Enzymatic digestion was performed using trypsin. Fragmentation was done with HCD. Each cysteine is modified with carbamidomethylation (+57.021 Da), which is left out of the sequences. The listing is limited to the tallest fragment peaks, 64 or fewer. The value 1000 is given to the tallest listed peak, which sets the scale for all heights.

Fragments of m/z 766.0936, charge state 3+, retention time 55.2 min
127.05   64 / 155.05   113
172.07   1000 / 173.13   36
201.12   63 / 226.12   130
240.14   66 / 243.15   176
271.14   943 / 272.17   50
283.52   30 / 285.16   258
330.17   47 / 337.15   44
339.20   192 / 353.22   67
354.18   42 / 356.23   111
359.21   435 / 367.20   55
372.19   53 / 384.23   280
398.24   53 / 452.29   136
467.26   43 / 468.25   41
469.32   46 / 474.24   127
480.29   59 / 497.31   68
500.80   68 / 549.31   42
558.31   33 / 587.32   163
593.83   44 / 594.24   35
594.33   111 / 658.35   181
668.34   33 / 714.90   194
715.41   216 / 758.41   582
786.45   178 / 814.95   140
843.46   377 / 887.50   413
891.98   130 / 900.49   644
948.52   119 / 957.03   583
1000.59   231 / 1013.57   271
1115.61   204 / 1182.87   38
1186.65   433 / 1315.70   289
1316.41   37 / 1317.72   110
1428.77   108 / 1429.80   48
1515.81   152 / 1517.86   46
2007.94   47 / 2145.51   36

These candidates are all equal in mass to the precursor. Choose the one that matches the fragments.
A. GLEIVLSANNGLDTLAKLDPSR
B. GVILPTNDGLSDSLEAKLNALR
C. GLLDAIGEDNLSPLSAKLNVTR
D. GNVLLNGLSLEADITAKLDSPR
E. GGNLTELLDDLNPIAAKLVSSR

Pick D, GNVLLNGLSLEADITAKLDSPR.

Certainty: firm, 99%
Explained peaks:
* 155.05 = b2-NH3
* 172.07 = b2
* 173.13 = LS-CO internal
* 201.12 = LS internal
* 243.15 = a3
* 271.14 = b3
* 272.17 = y2
* 285.16 = y5-H2O^2
* 330.17 = SLE internal
* 356.23 = a4
* 359.21 = y3
* 367.20 = b4-NH3
* 372.19 = NGLS internal
* 384.23 = b4
* 398.24 = LLNG internal
* 469.32 = a5
* 474.24 = y4
* 480.29 = b5-NH3
* 497.31 = b5
* 500.80 = y9^2
* 549.31 = y10-H2O^2
* 558.31 = y10^2
* 587.32 = y5
* 593.83 = y11^2
* 594.33 = b6-NH3
* 658.35 = y12^2
* 714.90 = y13^2
* 715.41 = y6
* 758.41 = y14^2
* 786.45 = y7
* 814.95 = y15^2
* 843.46 = y16^2
* 887.50 = y8
* 891.98 = y17-NH3^2
* 900.49 = y17^2
* 948.52 = y18-NH3^2
* 957.03 = y18^2
* 1000.59 = y9
* 1013.57 = y19^2
* 1115.61 = y10
* 1186.65 = y11
* 1315.70 = y12
* 1428.77 = y13
* 1515.81 = y14